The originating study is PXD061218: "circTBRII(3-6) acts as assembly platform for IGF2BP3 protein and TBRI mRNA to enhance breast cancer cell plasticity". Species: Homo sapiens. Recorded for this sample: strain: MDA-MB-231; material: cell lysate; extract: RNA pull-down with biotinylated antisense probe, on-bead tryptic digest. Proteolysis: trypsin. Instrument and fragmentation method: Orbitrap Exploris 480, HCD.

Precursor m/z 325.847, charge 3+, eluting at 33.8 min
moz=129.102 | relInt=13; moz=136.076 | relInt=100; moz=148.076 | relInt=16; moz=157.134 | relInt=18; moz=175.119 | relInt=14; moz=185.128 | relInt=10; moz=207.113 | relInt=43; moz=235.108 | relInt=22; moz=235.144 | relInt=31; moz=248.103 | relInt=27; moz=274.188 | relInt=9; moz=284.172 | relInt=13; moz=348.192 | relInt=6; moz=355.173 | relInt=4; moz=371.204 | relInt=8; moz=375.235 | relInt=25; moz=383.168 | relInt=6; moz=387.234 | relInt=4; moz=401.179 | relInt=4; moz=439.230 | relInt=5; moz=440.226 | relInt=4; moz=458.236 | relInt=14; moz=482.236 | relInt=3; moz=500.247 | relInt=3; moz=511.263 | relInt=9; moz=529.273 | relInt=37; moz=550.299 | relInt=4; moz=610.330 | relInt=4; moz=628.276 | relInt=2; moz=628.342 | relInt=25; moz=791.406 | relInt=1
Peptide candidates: {"LAYVASSHK": 0.99}
Molecular formula: C44H70N12O13
Bond coverage: 6 of 8
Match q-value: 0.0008
Taxon: Homo sapiens
Measured neutral mass: 974.519 Da
Peptide ends: one end was not made by the enzyme
Order not fixed by the main ion series: L1-A2, H8-K9
Peak assignments: 129.102 -> y1-18 | 136.076 -> Imm-Y | 157.134 -> a2 | 185.128 -> b2 | 207.113 -> int(AY-28) | 235.108 -> int(AY) | 284.172 -> y2 | 348.192 -> b3 | 371.204 -> y3 | 383.168 -> int(ASSH) | 440.226 -> y4-18 | 458.236 -> y4 | 511.263 -> y5-18 | 529.273 -> y5 | 610.330 -> y6-18 | 628.342 -> y6 | 791.406 -> y7